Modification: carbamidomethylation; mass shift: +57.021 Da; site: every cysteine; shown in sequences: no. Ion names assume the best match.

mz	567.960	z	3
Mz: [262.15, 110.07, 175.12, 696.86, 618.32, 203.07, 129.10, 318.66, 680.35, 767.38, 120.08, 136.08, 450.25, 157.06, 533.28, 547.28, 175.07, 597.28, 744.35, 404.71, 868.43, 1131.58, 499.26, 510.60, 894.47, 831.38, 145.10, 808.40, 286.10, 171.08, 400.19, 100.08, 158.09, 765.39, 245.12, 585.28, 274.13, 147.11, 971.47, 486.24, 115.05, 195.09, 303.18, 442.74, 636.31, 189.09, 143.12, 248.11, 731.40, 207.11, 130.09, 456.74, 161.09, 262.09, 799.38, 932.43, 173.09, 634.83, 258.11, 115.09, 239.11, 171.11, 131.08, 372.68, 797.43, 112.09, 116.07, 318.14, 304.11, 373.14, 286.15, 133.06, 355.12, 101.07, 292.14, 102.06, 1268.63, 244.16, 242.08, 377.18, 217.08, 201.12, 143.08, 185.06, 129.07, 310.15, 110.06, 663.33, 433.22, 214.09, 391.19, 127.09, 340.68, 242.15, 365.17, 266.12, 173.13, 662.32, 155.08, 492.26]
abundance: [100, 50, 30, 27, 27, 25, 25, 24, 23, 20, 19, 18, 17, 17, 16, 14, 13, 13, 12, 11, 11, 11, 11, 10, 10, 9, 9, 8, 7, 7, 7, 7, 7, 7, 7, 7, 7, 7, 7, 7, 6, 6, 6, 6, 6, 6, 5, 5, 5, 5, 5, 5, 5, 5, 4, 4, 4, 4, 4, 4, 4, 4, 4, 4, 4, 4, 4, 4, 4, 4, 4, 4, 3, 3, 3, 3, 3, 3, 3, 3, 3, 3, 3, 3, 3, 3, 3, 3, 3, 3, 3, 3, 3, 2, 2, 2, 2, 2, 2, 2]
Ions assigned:
mz,ion
175.12,y1 +R
262.15,y2 +S
377.18,y3 +D
547.28,y5 +GL
618.32,y6 +A
731.40,y7 +I
894.47,y8 +Y
696.86,y13++
765.39,y14++ +H
510.60,y14+++
173.09,b2 +AT
310.15,b3 +H
808.40,b8
404.71,b8++
971.47,b9 +Y
486.24,b9++
158.09,y1-NH3
245.12,y2-NH3
155.08,b2-H2O
292.14,b3-H2O
145.10,a2
101.07,int(AG-CO)
115.05,int(GG)
129.07,int(AG)
143.12,int(GL-CO)
171.11,int(GL)
175.07,int(DS-CO)
185.06,int(DS-H2O)
195.09,int(HG)
203.07,int(DS)
239.11,int(TH)
242.15,int(IAG)
110.07,imm. H
112.09,imm. R-NH3
136.08,imm. Y
Peptide: ATHGGRIDYIAGLDSR
Assignment confidence: 0.99
Other candidates: none in contention
Modifications: none
Molecular formula: C72H116N24O24
Calculated monoisotopic mass: 1700.8594 Da
Matched intensity: 51%
Backbone bonds with an ion: 9 of 15
Neutral mass: 1700.858 Da
Residues whose order the peaks leave open: A1-T2, G4-D8, G12-L13

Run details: This one is from Homo sapiens. Sample details: material: breast tumor biopsy tissue; clinical group: breast adenocarcinoma. Proteins were digested with trypsin. Fragmented by HCD.